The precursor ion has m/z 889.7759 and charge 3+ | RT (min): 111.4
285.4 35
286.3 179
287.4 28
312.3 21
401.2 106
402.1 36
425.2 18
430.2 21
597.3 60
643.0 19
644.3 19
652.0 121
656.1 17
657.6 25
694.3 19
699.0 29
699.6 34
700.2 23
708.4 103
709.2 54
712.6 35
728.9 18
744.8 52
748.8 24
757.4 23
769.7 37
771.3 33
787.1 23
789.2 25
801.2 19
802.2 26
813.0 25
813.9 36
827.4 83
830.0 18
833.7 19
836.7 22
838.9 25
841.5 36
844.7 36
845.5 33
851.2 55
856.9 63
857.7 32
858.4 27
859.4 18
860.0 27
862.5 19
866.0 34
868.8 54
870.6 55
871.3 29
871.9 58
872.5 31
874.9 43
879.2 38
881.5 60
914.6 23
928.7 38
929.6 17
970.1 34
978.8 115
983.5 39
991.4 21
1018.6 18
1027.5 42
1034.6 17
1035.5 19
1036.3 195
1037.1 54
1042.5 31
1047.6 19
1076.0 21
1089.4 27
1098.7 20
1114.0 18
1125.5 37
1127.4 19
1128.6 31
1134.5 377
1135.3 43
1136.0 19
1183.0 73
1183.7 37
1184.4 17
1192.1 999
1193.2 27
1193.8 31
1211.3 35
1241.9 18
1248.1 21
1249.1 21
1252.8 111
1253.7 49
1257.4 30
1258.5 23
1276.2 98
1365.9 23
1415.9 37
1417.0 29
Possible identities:
1) NAVQTTTEVSDRLPLNSEDPVDPAV [high, 99%]
Formula: C112H183N31O44
Calculated monoisotopic mass: 2666.3035 Da
Matched intensity: 32%
Bond coverage: 9 of 24
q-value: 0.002
Protein: Glycoside-Pentoside-Hexuronide:Cation Symporter (MFS) (PAPYR_945, A0ABQ8UY63)
Location: 490-514
Organism: Paratrimastix pyriformis
Precursor neutral mass: 2666.306 Da
Order taken from the database: N1-R12, P14-L15, P20-V21, P23-V25
Ions assigned:
286.3  y3
401.2  y4
402.1  y4 M+1
652.0  b12++
708.4  b13++
827.4  b8-H2O
841.5  y8
870.6  b16++
978.8  b18++
1036.3  b19++
1042.5  y10
1134.5  b21++
1252.8  y12
1253.7  y12 M+1
1365.9  y13
1415.9  b13
1417.0  b13 M+1

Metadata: The sample was prepared from Paratrimastix pyriformis. Experimental condition: material: cells; tmt channels: differential centrifugation subcellular fractions (LOPIT). Cleavage enzyme: trypsin. Instrument and fragmentation method: Orbitrap Fusion, CID. Low-resolution MS/MS; allow 0.5 m/z on fragment masses.